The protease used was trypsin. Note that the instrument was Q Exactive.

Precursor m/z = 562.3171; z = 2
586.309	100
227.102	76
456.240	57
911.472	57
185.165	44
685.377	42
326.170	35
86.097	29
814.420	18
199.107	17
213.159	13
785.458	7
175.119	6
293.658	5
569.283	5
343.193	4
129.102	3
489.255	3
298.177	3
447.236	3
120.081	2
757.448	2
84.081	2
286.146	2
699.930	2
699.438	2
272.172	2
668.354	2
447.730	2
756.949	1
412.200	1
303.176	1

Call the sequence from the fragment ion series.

Precursor m/z 562.3171 at 2+ works out to 1122.620 Da neutral mass.

y ladder as read from the C-terminus, with water plus a proton (19.018) as the base:
y1 175.119: +156.101 = R
y2 303.176: +128.057 = Q
y3 489.255: +186.079 = W
y4 586.309: +97.054 = P
y5 685.377: +99.068 = V
y6 814.420: +129.043 = E
y7 911.472: +97.052 = P
Final y -> MH+: 212.15 = tentatively L/I + V, order unknown

So far the sequence reads [212.15]PEVPWQR, with masses in place of the unread parts.

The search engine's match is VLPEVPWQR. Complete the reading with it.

- VL: calculated 212.152, observed 212.15
Its calculated mass is 1122.619 Da, and the precursor gives 1122.620.

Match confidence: 0.99
Peak labels: imm L/I 86.10, y1 175.12, a2 185.17, internal PE-CO 199.11, b2 213.16, internal PE 227.10, y4++ 293.66, y2 303.18, internal PEV 326.17, y5++ 343.19, internal PWQ 412.20, y7-H2O++ 447.24, y7-NH3++ 447.73, y7++ 456.24, y3 489.26, y4-NH3 569.28, y4 586.31, y5-NH3 668.35, y5 685.38, y6 814.42, y7 911.47